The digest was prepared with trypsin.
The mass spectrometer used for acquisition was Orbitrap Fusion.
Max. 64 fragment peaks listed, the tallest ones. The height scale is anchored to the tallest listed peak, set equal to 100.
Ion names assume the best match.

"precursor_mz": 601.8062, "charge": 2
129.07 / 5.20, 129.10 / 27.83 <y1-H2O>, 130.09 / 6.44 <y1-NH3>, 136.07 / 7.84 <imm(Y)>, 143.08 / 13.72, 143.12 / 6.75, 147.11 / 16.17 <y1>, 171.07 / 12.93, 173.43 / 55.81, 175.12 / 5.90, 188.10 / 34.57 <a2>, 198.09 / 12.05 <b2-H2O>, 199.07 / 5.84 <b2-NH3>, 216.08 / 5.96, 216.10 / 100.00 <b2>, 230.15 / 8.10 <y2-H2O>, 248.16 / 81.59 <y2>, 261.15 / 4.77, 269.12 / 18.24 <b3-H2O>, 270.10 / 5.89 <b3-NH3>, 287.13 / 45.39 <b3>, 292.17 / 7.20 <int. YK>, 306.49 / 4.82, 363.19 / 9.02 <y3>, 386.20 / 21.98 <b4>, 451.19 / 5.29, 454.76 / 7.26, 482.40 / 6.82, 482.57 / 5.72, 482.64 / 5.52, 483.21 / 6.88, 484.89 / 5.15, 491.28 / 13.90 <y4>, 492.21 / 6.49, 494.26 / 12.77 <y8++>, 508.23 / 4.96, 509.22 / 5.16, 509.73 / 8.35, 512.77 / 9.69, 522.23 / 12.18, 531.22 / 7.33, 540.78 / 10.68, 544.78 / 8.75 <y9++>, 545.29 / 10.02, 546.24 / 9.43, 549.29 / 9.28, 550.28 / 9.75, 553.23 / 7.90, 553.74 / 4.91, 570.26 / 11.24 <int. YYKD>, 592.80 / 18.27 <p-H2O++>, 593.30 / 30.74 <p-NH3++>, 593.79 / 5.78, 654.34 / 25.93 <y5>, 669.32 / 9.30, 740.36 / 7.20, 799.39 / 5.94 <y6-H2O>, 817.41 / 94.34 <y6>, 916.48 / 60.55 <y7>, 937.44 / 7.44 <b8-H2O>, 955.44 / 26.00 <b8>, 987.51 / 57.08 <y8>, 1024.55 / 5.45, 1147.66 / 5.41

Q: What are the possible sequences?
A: NTAVYYKDTK (very strong)

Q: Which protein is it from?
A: Large ribosomal subunit assembly factor BipA (typA, C0D125, [Clostridium] asparagiforme), residues 63 to 72.